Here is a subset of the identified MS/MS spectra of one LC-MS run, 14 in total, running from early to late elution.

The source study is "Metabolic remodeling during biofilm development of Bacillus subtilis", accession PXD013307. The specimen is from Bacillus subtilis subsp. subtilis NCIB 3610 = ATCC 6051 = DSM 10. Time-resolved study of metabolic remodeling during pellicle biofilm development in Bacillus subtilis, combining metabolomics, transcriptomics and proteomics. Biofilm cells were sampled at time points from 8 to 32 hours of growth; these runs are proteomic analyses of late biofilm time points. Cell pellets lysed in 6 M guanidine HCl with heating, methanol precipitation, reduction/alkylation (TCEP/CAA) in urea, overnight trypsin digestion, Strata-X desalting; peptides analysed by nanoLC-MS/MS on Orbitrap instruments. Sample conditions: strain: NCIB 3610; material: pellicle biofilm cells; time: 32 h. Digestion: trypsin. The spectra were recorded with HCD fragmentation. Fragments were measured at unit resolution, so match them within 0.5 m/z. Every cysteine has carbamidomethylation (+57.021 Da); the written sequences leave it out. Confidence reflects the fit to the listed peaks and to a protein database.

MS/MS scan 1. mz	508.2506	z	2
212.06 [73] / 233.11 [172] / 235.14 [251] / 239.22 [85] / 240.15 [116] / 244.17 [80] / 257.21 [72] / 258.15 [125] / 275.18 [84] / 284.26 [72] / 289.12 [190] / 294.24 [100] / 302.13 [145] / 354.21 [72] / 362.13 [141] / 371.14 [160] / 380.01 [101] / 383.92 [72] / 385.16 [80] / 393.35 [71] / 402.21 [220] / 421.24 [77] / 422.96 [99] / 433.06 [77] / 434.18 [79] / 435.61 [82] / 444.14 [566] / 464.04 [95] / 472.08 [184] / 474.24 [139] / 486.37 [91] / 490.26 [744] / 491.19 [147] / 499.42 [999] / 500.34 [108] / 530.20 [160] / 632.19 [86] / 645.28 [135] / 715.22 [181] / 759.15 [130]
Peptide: QQNDQLNR [high]
Assigned peaks:
mz,ion
240.15,b2-NH3
257.21,b2
289.12,y2
354.21,b3-NH3
371.14,b3
385.16,y3-NH3
402.21,y3
444.14,y7^2
499.42,parent-H2O^2
530.20,y4
645.28,y5

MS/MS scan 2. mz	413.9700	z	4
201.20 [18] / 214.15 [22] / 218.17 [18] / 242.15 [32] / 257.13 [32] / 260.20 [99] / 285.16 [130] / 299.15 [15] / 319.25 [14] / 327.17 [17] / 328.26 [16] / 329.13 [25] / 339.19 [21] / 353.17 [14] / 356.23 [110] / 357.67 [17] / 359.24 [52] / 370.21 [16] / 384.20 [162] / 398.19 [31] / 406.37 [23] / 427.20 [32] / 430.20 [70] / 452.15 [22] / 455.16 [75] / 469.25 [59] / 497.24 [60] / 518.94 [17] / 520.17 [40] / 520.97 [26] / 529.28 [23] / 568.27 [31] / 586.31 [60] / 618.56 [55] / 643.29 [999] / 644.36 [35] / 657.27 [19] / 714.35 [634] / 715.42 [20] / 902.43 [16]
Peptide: VTGCPVHFVHISTAK [fairly high]
Assigned peaks:
mz,ion
260.20,y5^2
406.37,y4
497.24,b5-H2O
520.17,y9^2
586.31,a6
618.56,y11^2

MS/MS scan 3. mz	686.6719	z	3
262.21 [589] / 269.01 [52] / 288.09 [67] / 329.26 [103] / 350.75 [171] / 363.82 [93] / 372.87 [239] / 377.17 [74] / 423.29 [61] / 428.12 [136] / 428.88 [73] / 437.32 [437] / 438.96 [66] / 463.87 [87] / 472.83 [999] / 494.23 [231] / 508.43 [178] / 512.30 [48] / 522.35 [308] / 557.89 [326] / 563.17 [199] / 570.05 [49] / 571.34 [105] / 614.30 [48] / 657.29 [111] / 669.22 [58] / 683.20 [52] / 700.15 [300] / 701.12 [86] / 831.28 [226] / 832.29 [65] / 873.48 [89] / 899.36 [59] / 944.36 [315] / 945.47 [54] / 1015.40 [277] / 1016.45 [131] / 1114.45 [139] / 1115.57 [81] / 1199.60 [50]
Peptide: RISHYSEAVALMHWDSR [high]
Assigned peaks:
mz,ion
262.21,y2
329.26,b5^2
350.75,y5^2
372.87,b6^2
377.17,y3
428.12,b7-H2O^2
437.32,b7^2
438.96,y11^3
472.83,b8^2
494.23,b4
508.43,y8^2
522.35,b9^2
557.89,y9^2 or b10^2
563.17,y4
614.30,b11^2
657.29,b5
683.20,y5-NH3
700.15,y5
701.12,y5 isotope
831.28,y6
873.48,b7
899.36,b15^2
944.36,y7 or b8
1015.40,y8
1016.45,y8 isotope
1114.45,y9 or b10
1199.60,a11

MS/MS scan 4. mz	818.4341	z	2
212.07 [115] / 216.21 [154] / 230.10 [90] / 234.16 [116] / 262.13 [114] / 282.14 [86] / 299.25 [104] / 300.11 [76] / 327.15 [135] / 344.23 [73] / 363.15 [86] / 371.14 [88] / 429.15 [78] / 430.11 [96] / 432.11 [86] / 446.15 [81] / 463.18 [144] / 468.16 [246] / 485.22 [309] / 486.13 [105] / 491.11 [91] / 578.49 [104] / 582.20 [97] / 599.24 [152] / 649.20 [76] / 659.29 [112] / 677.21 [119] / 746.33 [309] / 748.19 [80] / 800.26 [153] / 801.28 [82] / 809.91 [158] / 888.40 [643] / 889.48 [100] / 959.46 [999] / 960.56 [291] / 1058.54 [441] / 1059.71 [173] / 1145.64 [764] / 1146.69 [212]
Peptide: KTNFSVAAAFNPNVR [high]
Assigned peaks:
mz,ion
212.07,b2-H2O
230.10,b2
327.15,b3-NH3
344.23,b3
371.14,y3-NH3
463.18,a4
468.16,y4-NH3
485.22,y4
486.13,y4 isotope
491.11,b4
582.20,y5-NH3
599.24,y5
649.20,a6
659.29,b6-H2O
677.21,b6
746.33,y6
748.19,b7
800.26,y7-NH3
801.28,y7-NH3 isotope
888.40,y8
889.48,y8 isotope
959.46,y9
960.56,y9 isotope
1058.54,y10
1059.71,y10 isotope
1145.64,y11
1146.69,y11 isotope

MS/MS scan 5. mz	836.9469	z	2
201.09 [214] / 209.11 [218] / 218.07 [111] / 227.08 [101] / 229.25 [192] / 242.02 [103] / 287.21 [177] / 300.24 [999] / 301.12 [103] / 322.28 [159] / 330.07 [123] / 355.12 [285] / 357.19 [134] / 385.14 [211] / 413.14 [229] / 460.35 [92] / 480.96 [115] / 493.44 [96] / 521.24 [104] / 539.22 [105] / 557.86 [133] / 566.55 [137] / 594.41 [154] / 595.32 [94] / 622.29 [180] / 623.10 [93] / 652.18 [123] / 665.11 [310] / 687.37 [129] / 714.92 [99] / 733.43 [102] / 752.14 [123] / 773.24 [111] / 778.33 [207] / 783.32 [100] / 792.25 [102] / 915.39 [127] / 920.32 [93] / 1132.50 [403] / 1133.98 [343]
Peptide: AIDIQPDHMLALHAK [high]
Assigned peaks:
mz,ion
201.09,y2-NH3
218.07,y2
300.24,b3
355.12,y3
385.14,a4
413.14,b4
521.24,y5-H2O
539.22,y5
557.86,y10-H2O^2
687.37,y12^2
783.32,y7
920.32,y8
1132.50,y10

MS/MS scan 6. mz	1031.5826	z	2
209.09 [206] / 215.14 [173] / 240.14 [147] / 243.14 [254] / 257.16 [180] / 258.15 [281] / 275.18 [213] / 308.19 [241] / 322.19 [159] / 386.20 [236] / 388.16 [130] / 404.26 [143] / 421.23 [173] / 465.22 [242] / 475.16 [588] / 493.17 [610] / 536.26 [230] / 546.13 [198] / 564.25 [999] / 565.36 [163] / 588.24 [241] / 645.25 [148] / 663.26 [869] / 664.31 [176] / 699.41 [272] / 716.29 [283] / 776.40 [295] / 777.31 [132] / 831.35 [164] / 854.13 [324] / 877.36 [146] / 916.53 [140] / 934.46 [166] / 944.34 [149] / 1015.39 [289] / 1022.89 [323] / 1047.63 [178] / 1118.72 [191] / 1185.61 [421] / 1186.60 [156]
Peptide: EIIHAVLTGLALDQLAEQK [high]
Assigned peaks:
mz,ion
215.14,a2
243.14,b2
257.16,y2-H2O
258.15,y2-NH3
275.18,y2
386.20,y3-H2O
404.26,y3
465.22,a4
475.16,y4
493.17,b4
536.26,a5
564.25,b5
565.36,b5 isotope
588.24,y5
645.25,b6-H2O
663.26,b6
664.31,b6 isotope
716.29,y6
776.40,b7
777.31,b7 isotope
831.35,y7
854.13,y16^2
877.36,b8
916.53,b9-H2O
934.46,b9
944.34,y8
1015.39,y9
1022.89,parent-H2O^2
1047.63,b10
1118.72,b11
1185.61,y11
1186.60,y11 isotope

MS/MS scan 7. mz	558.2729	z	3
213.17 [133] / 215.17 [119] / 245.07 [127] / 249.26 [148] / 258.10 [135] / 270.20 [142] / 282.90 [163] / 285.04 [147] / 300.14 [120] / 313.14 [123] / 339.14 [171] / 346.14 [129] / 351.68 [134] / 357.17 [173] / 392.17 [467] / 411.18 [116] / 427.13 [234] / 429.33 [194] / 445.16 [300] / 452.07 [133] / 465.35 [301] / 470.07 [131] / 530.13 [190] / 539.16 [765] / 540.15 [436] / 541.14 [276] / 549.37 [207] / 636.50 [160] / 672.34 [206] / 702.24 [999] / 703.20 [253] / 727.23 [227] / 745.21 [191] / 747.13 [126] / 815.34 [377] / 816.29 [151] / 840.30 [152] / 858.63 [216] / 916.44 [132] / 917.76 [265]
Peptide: EGSTLGEALLYFGCR [fairly high]
Assigned peaks:
mz,ion
270.20,y4^2
351.68,y5^2
357.17,b4-H2O
392.17,y3
539.16,y4
702.24,y5
703.20,y5 isotope
727.23,b8-H2O
745.21,b8
815.34,y6
816.29,y6 isotope

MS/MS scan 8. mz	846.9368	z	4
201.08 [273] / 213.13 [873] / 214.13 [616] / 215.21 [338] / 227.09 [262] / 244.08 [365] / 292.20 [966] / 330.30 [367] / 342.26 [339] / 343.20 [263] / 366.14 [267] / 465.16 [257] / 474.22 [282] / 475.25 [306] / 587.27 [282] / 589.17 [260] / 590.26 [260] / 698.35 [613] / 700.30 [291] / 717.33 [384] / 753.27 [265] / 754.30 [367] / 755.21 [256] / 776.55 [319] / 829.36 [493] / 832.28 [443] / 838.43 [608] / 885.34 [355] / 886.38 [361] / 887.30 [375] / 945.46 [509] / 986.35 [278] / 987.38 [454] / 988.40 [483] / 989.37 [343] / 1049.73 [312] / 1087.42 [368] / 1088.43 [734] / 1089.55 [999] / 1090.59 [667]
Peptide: LDHVVQVHEEQTQNDKLEALIIDAAEEAVK [fairly high]
Assigned peaks:
mz,ion
201.08,a2
366.14,b3
465.16,b4
700.30,y7-NH3
717.33,y7
776.55,b20^3
829.36,b14^2
832.28,y8
887.30,b15^2
945.46,y9

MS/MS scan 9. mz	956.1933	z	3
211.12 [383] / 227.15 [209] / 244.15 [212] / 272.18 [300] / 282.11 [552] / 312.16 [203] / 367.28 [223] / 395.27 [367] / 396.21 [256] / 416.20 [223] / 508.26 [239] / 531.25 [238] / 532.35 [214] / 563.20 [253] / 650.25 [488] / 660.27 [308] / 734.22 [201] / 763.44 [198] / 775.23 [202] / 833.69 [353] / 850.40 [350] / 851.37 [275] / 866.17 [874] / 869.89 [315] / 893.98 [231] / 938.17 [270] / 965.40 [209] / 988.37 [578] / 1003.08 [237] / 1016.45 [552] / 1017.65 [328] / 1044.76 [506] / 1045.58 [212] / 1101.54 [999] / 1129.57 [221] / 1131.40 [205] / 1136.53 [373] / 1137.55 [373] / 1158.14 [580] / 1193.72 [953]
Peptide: GLTPLAILLTHAHFDHIGALDEVREK [fairly high]
Assigned peaks:
mz,ion
244.15,a3
272.18,b3
531.25,y4
660.27,y5
775.23,y6
833.69,y14^2 or y22^3
866.17,y23^3
869.89,b16^2
988.37,y17^2
1016.45,y9
1017.65,y9 isotope
1044.76,y18^2
1101.54,y19^2
1129.57,y10

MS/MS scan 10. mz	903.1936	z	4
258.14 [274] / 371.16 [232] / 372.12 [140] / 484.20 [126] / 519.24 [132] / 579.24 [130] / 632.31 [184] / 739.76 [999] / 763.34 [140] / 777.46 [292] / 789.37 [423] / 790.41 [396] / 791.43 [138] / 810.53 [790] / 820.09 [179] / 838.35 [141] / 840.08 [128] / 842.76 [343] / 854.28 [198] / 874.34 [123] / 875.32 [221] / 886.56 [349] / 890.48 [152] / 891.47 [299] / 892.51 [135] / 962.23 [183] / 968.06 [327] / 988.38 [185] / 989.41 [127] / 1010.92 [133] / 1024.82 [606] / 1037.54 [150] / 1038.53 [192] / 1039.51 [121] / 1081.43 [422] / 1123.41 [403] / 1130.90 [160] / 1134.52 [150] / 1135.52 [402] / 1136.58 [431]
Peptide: ISNHEFSICMRPNQGYLIVQEMAQMLSEKR [fairly high]
Assigned peaks:
mz,ion
519.24,y4
632.31,y5
763.34,y6
838.35,y14^2
840.08,b21^3
874.34,y7-NH3
886.56,b15^2
891.47,y7
892.51,y7 isotope
962.23,y8
968.06,b16^2
1024.82,b17^2
1081.43,b18^2
1130.90,b19^2

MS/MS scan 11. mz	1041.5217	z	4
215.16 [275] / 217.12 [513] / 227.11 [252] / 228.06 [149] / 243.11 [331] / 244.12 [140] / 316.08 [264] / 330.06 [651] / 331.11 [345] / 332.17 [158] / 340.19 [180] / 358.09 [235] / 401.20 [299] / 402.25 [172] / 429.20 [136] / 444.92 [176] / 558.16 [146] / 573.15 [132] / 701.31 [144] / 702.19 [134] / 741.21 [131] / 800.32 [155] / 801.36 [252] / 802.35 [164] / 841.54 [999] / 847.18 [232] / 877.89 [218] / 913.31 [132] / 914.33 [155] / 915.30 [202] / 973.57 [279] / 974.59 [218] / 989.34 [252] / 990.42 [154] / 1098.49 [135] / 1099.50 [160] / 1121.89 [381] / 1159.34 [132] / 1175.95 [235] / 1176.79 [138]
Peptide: LEDAEMITDDIFGLHIPAHVPGVPDHILQPENTWTNK [fairly high]
Assigned peaks:
mz,ion
215.16,a2 or b4^2
243.11,b2
330.06,a3
340.19,b3-H2O
358.09,b3
401.20,a4
429.20,b4
558.16,b5
847.18,y14^2
973.57,y17^2 or y26^3
989.34,y8
990.42,y8 isotope
1099.50,y9-H2O
1175.95,y21^2

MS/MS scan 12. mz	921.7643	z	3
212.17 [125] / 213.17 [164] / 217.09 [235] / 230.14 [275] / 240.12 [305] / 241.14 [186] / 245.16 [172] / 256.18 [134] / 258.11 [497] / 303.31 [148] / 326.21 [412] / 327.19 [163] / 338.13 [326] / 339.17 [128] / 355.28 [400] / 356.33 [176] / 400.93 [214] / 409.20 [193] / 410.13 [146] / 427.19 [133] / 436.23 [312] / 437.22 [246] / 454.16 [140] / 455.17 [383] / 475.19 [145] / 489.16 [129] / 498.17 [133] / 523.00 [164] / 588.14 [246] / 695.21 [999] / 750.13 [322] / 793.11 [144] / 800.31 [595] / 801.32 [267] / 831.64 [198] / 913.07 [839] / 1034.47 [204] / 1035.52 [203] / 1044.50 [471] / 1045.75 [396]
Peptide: FFDDYDLSVYPLDEPFPDIGDVGK [fairly high]
Assigned peaks:
mz,ion
303.31,y3
400.93,y8^2 or y4-NH3
475.19,y5
523.00,y10^2
588.14,y6
750.13,y14^2
800.31,y8
801.32,y8 isotope
831.64,y15^2
1044.50,y10

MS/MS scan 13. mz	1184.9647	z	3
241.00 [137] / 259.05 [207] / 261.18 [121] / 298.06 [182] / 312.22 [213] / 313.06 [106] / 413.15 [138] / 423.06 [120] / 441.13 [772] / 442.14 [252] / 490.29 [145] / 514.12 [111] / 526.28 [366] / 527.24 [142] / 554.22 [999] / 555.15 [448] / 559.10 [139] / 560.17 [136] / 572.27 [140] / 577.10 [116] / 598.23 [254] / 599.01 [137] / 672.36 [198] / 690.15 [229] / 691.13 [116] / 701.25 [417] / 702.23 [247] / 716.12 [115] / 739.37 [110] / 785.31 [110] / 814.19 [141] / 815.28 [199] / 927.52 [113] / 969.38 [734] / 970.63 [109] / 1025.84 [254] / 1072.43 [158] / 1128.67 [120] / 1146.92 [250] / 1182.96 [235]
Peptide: (-17.03)-QAEEIFISSTTAEIIPVVTLDGQSIGSGKPGPVTK [fairly high]
Assigned peaks:
mz,ion
312.22,b3
413.15,a4
423.06,b4-H2O
441.13,b4
442.14,b4 isotope
526.28,a5
554.22,b5
555.15,b5 isotope
598.23,y6
701.25,b6
702.23,b6 isotope
814.19,b7
927.52,y10
969.38,y20^2
1025.84,y21^2
1072.43,b10-NH3
1146.92,y23^2

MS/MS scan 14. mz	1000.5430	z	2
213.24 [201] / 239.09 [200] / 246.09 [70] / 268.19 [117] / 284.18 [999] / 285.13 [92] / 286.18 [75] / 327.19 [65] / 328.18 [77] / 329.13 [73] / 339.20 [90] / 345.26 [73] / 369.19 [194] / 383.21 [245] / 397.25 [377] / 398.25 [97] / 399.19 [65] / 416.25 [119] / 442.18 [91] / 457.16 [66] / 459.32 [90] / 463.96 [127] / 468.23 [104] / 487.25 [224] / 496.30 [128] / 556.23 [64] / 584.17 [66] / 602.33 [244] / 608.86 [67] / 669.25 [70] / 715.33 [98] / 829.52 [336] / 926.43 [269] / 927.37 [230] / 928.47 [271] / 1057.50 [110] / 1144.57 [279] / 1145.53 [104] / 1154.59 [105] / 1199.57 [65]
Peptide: IAVIVNDMSEVNIDAGLVK [high]
Assigned peaks:
mz,ion
246.09,y2
284.18,b3
369.19,a4
397.25,b4
416.25,y4
468.23,a5
487.25,y5
496.30,b5
584.17,y6-H2O
602.33,y6
715.33,y7
829.52,y8
926.43,b9-NH3
928.47,y9
1057.50,y10
1144.57,y11
1145.53,y11 isotope
1154.59,b11-NH3